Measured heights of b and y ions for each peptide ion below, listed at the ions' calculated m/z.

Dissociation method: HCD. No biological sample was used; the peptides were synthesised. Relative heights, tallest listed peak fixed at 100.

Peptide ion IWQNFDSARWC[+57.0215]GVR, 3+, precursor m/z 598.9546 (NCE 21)
    300.171=22 = b_2
    417.214=1 = y_6(2+)
    428.229=4 = b_3
    496.248=4 = y_8(2+)
    553.762=4 = y_9(2+)
    627.296=5 = y_10(2+)
    684.317=27 = y_11(2+)
    689.341=1 = b_5
    748.347=100 = y_12(2+)
    841.386=22 = y_13(2+)

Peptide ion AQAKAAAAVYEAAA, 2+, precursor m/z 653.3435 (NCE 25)
    136.074=16 = imm Y
    161.092=7 = y_2
    200.103=4 = b_2
    232.129=7 = y_3
    271.140=2 = b_3
    361.172=3 = y_4
    391.730=12 = b_9(2+)
    399.235=1 = b_4
    470.272=2 = b_5
    473.261=34 = b_10(2+)
    524.235=3 = y_5
    537.783=100 = b_11(2+)
    541.309=5 = b_6
    573.301=47 = b_12(2+)
    608.820=7 = b_13(2+)
    612.346=5 = b_7
    623.304=1 = y_6
    683.383=11 = b_8
    694.341=1 = y_7
    782.452=47 = b_9
    945.515=10 = b_10
    1035.547=1 = y_11
    1074.558=8 = b_11
    1145.595=4 = b_12

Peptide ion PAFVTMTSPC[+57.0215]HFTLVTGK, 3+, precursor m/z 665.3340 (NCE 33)
    147.113=15 = y_1
    169.097=100 = b_2
    204.134=30 = y_2
    305.182=49 = y_3
    316.166=72 = b_3
    404.250=12 = y_4
    415.234=12 = b_4
    451.758=7 = y_8(2+)
    516.282=7 = b_5
    517.334=5 = y_5
    531.774=3 = y_9(2+)
    580.300=33 = y_10(2+)
    618.382=13 = y_6
    623.816=15 = y_11(2+)
    647.322=3 = b_6
    674.340=12 = y_12(2+)
    688.810=2 = b_12(2+)
    739.334=3 = b_13(2+)
    739.860=13 = y_13(2+)
    748.370=2 = b_7
    765.451=13 = y_7
    790.384=33 = y_14(2+)
    835.402=2 = b_8
    839.918=11 = y_15(2+)
    902.509=12 = y_8
    913.452=12 = y_16(2+)
    948.971=7 = y_17(2+)
    1062.540=4 = y_9
    1159.593=28 = y_10
    1246.625=13 = y_11
    1347.673=11 = y_12
    1478.713=3 = y_13
    1579.761=4 = y_14

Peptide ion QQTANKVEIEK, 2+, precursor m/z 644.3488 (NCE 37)
    147.113=100 = y_1
    257.124=25 = b_2
    276.155=78 = y_2
    358.172=9 = b_3
    389.239=46 = y_3
    430.248=4 = y_7(2+)
    465.766=4 = y_8(2+)
    516.290=12 = y_9(2+)
    518.282=61 = y_4
    617.350=50 = y_5
    745.445=29 = y_6
    859.488=33 = y_7
    930.525=28 = y_8
    1031.573=45 = y_9

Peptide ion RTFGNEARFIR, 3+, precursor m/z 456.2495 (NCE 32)
    175.119=26 = y_1
    218.139=1 = y_3(2+)
    258.156=3 = b_2
    288.203=6 = y_2
    296.190=2 = y_4(2+)
    331.708=100 = y_5(2+)
    353.169=1 = b_6(2+)
    396.230=1 = y_6(2+)
    405.224=7 = b_3
    435.271=20 = y_3
    453.251=2 = y_7(2+)
    462.246=13 = b_4
    466.738=15 = b_8(2+)
    481.762=5 = y_8(2+)
    540.273=11 = b_9(2+)
    555.296=19 = y_9(2+)
    576.289=21 = b_5
    596.815=13 = b_10(2+)
    605.820=40 = y_10(2+)
    705.331=33 = b_6
    776.369=3 = b_7

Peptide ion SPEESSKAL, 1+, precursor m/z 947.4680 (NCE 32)
    185.092=35 = b_2
    314.135=41 = b_3
    331.234=27 = y_3
    418.266=20 = y_4
    443.177=80 = b_4
    505.298=27 = y_5
    530.209=55 = b_5
    617.241=26 = b_6
    634.341=18 = y_6
    745.336=85 = b_7
    816.373=100 = b_8
    860.436=9 = y_8

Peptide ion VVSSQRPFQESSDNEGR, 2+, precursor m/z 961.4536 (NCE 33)
    175.119=22 = y_1
    199.144=10 = b_2
    232.140=47 = y_2
    361.183=8 = y_3
    475.226=89 = y_4
    657.368=22 = b_6
    677.285=11 = y_6
    764.317=28 = y_7
    862.385=9 = y_15(2+)
    893.360=16 = y_8
    1021.418=12 = y_9
    1158.590=25 = b_10
    1265.539=100 = y_11
    1447.681=92 = b_13
    1690.767=28 = b_15
    1747.788=10 = b_16

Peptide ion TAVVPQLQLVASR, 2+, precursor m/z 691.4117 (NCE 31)
    173.092=40 = b_2
    175.119=16 = y_1
    262.151=2 = y_2
    272.160=94 = b_3
    333.188=6 = y_3
    371.229=11 = b_4
    432.257=5 = y_4
    506.301=47 = y_9(2+)
    545.341=4 = y_5
    555.835=7 = y_10(2+)
    673.399=9 = y_6
    786.483=9 = y_7
    914.542=6 = y_8
    1011.595=100 = y_9
    1110.663=8 = y_10

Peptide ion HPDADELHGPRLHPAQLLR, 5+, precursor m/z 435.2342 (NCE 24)
    175.119=15 = y_1
    201.147=2 = y_3(2+)
    235.119=13 = b_2
    265.176=2 = y_4(2+)
    288.203=27 = y_2
    333.130=2 = b_6(2+)
    349.221=72 = y_6(2+)
    350.146=13 = b_3
    401.287=43 = y_3
    419.923=10 = y_11(3+)
    421.183=23 = b_4
    446.890=7 = b_12(3+)
    458.201=6 = b_8(2+)
    465.609=69 = y_12(3+)
    486.712=2 = b_9(2+)
    492.576=100 = b_13(3+)
    503.304=37 = y_13(3+)
    529.346=68 = y_4
    536.210=26 = b_5
    546.318=24 = y_14(3+)
    548.606=28 = b_15(3+)
    584.660=15 = y_15(3+)
    591.292=12 = b_16(3+)
    600.383=19 = y_5
    600.870=5 = y_10(2+)
    608.339=7 = y_16(3+)
    629.381=15 = y_11(2+)
    646.682=14 = y_17(3+)
    665.253=23 = b_6
    669.831=23 = b_12(2+)
    697.436=7 = y_6
    697.910=5 = y_12(2+)
    738.361=13 = b_13(2+)
    778.337=4 = b_7